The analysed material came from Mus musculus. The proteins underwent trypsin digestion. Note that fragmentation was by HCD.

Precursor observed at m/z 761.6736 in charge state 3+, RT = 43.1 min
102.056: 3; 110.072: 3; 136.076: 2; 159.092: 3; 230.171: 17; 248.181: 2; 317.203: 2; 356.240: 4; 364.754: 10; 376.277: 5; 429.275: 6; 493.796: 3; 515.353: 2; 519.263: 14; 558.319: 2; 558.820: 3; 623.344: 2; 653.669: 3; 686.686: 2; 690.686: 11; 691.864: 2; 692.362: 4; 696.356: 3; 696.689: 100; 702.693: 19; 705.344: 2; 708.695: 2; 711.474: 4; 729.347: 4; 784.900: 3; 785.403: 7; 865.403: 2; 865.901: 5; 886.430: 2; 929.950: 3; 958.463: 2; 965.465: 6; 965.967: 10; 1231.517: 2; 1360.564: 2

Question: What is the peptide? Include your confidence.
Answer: (tmt)-SSDWS(ph)S(ph)EEEEPVRK(tmt) 99%

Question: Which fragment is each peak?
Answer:
ion	m/z
E immonium	102.056
W immonium	159.092
intact tag	230.171
b1	317.203
y4-NH3++	356.240
y4++	364.754
y1	376.277
y5++	429.275
y6++	493.796
y2-NH3	515.353
b3	519.263
y7++	558.319
b4	705.344
y4-NH3	711.474

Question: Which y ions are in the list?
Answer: y1, y4, y5, y6 and y7.

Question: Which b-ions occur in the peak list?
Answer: b1, b3 and b4.